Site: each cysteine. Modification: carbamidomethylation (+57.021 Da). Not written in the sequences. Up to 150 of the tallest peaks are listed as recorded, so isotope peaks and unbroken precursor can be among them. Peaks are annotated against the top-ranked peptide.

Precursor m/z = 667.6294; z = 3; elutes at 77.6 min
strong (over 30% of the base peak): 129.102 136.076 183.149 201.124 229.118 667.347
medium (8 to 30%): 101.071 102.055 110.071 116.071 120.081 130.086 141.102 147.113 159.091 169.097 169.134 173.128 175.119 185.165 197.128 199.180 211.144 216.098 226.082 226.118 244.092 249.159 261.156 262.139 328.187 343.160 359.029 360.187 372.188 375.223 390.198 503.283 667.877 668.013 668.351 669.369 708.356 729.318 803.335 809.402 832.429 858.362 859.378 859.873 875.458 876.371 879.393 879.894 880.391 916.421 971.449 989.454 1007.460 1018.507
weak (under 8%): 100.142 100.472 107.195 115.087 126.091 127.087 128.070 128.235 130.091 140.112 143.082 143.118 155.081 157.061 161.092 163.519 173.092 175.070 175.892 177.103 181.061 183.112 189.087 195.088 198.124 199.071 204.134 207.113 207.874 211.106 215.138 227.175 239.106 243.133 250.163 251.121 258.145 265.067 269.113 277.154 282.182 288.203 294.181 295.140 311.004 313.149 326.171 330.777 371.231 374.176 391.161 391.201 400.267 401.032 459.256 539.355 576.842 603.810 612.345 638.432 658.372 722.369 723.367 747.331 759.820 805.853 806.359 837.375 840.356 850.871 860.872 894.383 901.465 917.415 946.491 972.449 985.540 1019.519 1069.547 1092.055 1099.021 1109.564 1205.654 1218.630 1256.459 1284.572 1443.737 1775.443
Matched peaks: 147.113 y1 +K, 262.139 y2 +D, 375.223 y3 +L, 326.171 y5++ +FE, 708.356 y6 +G, 809.402 y7 +T, 879.393 y14++, 244.092 b2 +NE, 391.161 b3 +F, 129.102 y1-H2O, 130.086 y1-NH3, 226.082 b2-H2O, 216.098 a2, 102.055 Imm-E, 120.081 Imm-F, 879.894 y14++ isotope, 880.391 y14++ 2nd isotope
Matches:
#1 NEFEREEEETGFELDK, probability 90%
Theoretical neutral mass: 1999.8647 Da; Precursor mass error: +0.8 ppm; Share of listed intensity explained: 18%; Bonds covered: 8 of 15; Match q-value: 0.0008; Source protein: Protein PLASTID TRANSCRIPTIONALLY ACTIVE 12, chloroplastic (PTAC12, F4IHY7); Position in protein: 190-205; Observed mass: 1999.866 Da; Order not shown by the fragments: N1-E2, E4-E9, F12-E13

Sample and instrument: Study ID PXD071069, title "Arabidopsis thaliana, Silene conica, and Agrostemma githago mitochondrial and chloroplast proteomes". Sample conditions: organism: Arabidopsis thaliana; strain: Col-0; material: purified chloroplasts from rosette leaves; time: about 9 weeks after sowing; medium: potting mix, short day (10 h light); extract: PreOmics iST lysis, S-trap tryptic digest. Digestion protease: trypsin. Run on Q Exactive HF, fragmented with HCD.